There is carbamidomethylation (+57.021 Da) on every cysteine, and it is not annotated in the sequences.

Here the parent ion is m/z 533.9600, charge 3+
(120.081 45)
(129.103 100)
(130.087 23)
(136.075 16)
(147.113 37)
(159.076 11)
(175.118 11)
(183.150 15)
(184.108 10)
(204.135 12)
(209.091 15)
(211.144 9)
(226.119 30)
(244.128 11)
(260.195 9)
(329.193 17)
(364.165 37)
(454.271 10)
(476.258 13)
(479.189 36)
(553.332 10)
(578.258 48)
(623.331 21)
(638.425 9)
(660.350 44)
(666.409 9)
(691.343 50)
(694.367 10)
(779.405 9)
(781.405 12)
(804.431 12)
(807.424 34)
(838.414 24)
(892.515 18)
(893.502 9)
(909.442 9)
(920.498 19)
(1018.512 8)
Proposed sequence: DKPLKDVIIVDCGK
Probability correct: 90%
Could also be: none
Mods: only the fixed ones; Elemental formula: C70H122N18O22S; Error: -7.5 ppm; Matched intensity: 57%; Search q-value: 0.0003; Protein: Peptidyl-prolyl cis-trans isomerase B (Ppib, P24368); Protein positions: 191-204; Precursor neutral mass: 1598.858 Da; Order not fixed by the main ion series: D1-K2, P3-L4, D6-V7
Peak annotations: y1-H2O = 129.103, y1-NH3 = 130.087, y1 = 147.113, int(PL-CO) = 183.150, y2 = 204.135, int(PL) = 211.144, b2-H2O = 226.119, b2 = 244.128, y3 = 364.165, b4 = 454.271, y4 = 479.189, int(PLKDV) = 553.332, y5 = 578.258, y6 = 691.343, y7 = 804.431, b8-NH3 = 892.515, y9 = 1018.512

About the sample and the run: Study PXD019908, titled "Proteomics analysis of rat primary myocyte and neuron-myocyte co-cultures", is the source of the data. Species of origin: Rattus norvegicus. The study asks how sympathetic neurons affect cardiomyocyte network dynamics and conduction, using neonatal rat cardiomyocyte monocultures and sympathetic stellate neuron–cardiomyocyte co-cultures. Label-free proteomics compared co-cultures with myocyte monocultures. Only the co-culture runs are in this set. Sample details: material: neonatal cardiomyocyte and sympathetic neuron co-culture cells; treatment: co-culture with sympathetic stellate neurons. Enzymatic digestion was performed using trypsin. What were the spectra measured on? Q Exactive.